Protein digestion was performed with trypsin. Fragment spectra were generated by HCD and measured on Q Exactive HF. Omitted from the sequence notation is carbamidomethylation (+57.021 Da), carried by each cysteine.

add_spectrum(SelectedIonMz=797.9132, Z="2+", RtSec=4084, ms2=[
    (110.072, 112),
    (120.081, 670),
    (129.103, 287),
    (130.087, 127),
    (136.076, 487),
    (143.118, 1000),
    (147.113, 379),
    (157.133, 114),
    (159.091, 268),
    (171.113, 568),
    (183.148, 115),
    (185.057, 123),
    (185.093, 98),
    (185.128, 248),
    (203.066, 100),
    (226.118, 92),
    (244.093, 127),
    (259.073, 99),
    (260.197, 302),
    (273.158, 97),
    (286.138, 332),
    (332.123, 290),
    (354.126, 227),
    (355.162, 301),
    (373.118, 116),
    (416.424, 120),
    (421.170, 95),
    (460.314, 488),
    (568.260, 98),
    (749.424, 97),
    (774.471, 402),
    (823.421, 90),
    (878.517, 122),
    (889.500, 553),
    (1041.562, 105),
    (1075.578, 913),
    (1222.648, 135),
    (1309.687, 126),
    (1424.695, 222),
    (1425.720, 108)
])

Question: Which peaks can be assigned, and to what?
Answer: y1 (147.113); y2 (260.197); y4 (460.314); y7 (774.471); y8 (889.500); y9 (1075.578); y10 (1222.648); y11 (1309.687); y12 (1424.695); b2 (171.113); b3 (286.138); y1-H2O (129.103); y1-NH3 (130.087); b4-H2O (355.162); a2 (143.118); internal DS-H2O (185.057); internal DS (203.066); imm. F (120.081); imm. W (159.091)

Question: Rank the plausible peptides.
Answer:
  AVDSFWDTNVSIIK - almost certain

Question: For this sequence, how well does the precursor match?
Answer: The expected m/z is 797.9092, making the error +5.0 ppm.

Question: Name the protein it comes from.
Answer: Tetraspanin (Tsp42Ed, Q7JWV7), residues 181 to 194.

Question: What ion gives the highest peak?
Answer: The ion observed at m/z 143.118 is a2. It represents the first 2 residues (AV), charge 1+, minus CO.